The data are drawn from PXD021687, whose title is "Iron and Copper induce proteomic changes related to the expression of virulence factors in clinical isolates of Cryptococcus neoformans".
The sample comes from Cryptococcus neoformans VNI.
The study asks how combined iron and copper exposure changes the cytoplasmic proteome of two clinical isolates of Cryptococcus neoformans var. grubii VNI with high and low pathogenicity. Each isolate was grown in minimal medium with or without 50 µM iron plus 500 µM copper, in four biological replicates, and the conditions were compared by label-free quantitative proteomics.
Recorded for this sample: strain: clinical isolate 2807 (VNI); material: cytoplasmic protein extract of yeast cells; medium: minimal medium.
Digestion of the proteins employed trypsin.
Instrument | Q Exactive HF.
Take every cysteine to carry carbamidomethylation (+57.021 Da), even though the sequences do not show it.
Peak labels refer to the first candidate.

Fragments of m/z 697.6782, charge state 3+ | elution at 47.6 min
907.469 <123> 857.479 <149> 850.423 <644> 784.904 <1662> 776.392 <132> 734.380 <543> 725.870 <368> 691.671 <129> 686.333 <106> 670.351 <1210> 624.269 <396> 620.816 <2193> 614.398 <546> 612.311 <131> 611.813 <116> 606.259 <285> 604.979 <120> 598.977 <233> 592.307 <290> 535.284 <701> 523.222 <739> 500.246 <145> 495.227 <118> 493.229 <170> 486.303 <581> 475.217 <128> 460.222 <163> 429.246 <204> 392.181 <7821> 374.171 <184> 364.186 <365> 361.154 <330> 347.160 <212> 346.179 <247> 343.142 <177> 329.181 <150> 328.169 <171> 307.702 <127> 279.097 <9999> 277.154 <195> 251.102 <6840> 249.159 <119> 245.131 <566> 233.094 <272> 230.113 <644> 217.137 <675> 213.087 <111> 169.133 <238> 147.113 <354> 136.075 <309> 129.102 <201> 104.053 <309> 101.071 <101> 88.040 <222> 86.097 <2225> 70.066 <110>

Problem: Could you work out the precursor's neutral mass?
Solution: By the relation M = (m/z − 1.00728) × 3, M is 2090.013 Da.

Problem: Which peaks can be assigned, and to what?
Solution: 147.113 [y1]; 486.303 [y4]; 614.398 [y5]; 307.702 [y5²⁺]; 857.479 [y8]; 429.246 [y8²⁺]; 535.284 [y10²⁺]; 592.307 [y11²⁺]; 620.816 [y12²⁺]; 670.351 [y13²⁺]; 734.380 [y14²⁺]; 784.904 [y15²⁺]; 850.423 [y16²⁺]; 604.979 [y17³⁺]; 279.097 [b2]; 392.181 [b3]; 523.222 [b4]; 624.269 [b5]; 129.102 [y1-H2O]; 611.813 [y12-H2O²⁺]; 725.870 [y14-NH3²⁺]; 776.392 [y15-NH3²⁺]; 374.171 [b3-H2O]; 606.259 [b5-H2O]; 88.040 [a1]; 251.102 [a2]; 364.186 [a3]; 495.227 [a4]; 691.671 [parent-H2O³⁺]; 213.087 [internal PD]; 217.137 [internal LM-CO]; 230.113 [internal TQ]; 233.094 [internal MT]; 245.131 [internal LM]; 249.159 [internal YL-CO]; 277.154 [internal YL]; 328.169 [internal LMT-H2O]; 329.181 [internal TQV]; 343.142 [internal MTQ-H2O]; 346.179 [internal LMT]; 361.154 [internal MTQ]; 460.222 [internal MTQV]; 70.066 [immonium P]; 86.097 [immonium L/I]; 101.071 [immonium Q]; 104.053 [immonium M]; 136.075 [immonium Y]; 612.311 [y12-H2O²⁺+i]

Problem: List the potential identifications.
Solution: DYLMTQVGNPDGADKPNKK, 0.99